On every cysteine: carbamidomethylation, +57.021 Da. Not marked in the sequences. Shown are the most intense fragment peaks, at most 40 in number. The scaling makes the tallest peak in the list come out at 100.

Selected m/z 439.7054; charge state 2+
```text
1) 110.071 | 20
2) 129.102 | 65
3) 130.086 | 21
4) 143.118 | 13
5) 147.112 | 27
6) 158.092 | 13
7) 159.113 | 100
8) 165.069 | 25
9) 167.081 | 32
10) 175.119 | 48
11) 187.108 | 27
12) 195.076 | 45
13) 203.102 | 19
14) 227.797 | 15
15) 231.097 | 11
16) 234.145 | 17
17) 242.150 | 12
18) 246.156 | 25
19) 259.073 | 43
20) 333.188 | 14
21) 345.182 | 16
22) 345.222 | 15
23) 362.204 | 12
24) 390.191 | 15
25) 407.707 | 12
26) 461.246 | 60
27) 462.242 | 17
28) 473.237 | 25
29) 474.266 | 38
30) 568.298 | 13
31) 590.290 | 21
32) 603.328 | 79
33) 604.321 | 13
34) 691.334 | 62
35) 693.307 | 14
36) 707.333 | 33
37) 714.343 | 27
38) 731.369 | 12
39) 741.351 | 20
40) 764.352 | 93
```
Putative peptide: M[+15.9949]QEEVAR
Probability correct: 99%
Modified residues: oxidation on M1
Molecular formula: C34H59N11O14S
Calculated mass: 877.3964 Da
Precursor error: -0.1 ppm
Explained intensity: 20%
Bond coverage: 5 of 6
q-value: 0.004
From protein: Plectin (Plec, Q9QXS1)
Neutral mass: 877.396 Da
Assignments: [(158.092, "y1-NH3"), (175.119, "y1"), (246.156, "y2"), (259.073, "b2-NH3"), (345.222, "y3"), (407.707, "prec-CH4SO++"), (474.266, "y4"), (714.343, "y6-NH3"), (731.369, "y6")]

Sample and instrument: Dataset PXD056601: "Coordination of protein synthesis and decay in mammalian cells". Taxon: Mus musculus. The protein sample was treated with trypsin for digestion. Setup: Orbitrap Exploris 480, HCD.